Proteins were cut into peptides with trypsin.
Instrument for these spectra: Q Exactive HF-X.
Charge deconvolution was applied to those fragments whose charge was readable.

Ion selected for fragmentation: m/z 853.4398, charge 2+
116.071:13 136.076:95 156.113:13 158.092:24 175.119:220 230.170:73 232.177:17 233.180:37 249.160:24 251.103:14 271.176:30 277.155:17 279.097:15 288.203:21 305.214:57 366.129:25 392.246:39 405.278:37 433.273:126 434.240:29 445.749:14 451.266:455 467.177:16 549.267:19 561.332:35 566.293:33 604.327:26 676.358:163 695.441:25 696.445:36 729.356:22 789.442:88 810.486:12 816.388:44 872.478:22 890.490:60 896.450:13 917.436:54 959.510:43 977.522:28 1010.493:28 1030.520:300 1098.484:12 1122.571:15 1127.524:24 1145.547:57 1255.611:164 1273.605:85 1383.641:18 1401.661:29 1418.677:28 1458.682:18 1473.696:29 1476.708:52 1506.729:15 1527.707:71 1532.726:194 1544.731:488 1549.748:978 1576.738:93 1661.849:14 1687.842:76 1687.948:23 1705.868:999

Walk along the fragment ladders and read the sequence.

The uncharged mass of the precursor at m/z 853.4398 (2+) is 1704.865 Da.

Series: y; read from: C-terminus; start: water plus a proton (19.018):
y1 175.119: +156.101 = R
y2 288.203: +113.084 = L/I
y3 451.266: +163.063 = Y
y4 566.293: +115.027 = D
y5 729.356: +163.063 = Y
y6 816.388: +87.032 = S
y7 917.436: +101.048 = T
y8 1030.520: +113.084 = L/I
y9 1145.547: +115.027 = D
y10 1273.605: +128.058 = Q
The whole peptide (MH+) lies 432.27 above the last y ion, matching Q with the terminal +304.21

Reading from the N-terminal end, the b series starts at a proton (1.007):
b1 433.273: +432.266 = Q with the terminal +304.21
b2 561.332: +128.059 = Q
b3 676.358: +115.026 = D
b4 789.442: +113.084 = L/I
b5 890.490: +101.048 = T
b6 977.522: +87.032 = S
b8 1255.611: +278.089 = maybe D + Y, or F + M, or M + M(+15.99); order not shown
b9 1418.677: +163.066 = Y
From the last b ion to the whole peptide (MH+, less water): 269.18 = maybe L/I + R; order not shown

The peptide in the match is [TMTpro]-QQDLTSYDYIR, at 1704.864 Da by calculation. These steps cannot tell L from I.

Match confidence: 99%
Identified fragments: imm Y = 136.076, y(1)-NH3 = 158.092, y(1) = 175.119, y(2)-NH3 = 271.176, y(2) = 288.203, cleaved tag = 305.214, int. SYD = 366.129, a(1) = 405.278, b(1) = 433.273, y(3)-NH3 = 434.240, y(3) = 451.266, int. TSYD = 467.177, y(4)-NH3 = 549.267, b(2) = 561.332, y(4) = 566.293, b(3) = 676.358, y(5) = 729.356, b(4) = 789.442, y(6) = 816.388, b(5)-H2O = 872.478, b(5) = 890.490, y(7) = 917.436, b(6)-H2O = 959.510, b(6) = 977.522, y(8) = 1030.520, b(7)-H2O = 1122.571, y(9) = 1145.547, b(8) = 1255.611, y(10) = 1273.605, b(9)-NH3 = 1401.661, b(9) = 1418.677, precursor = 1705.868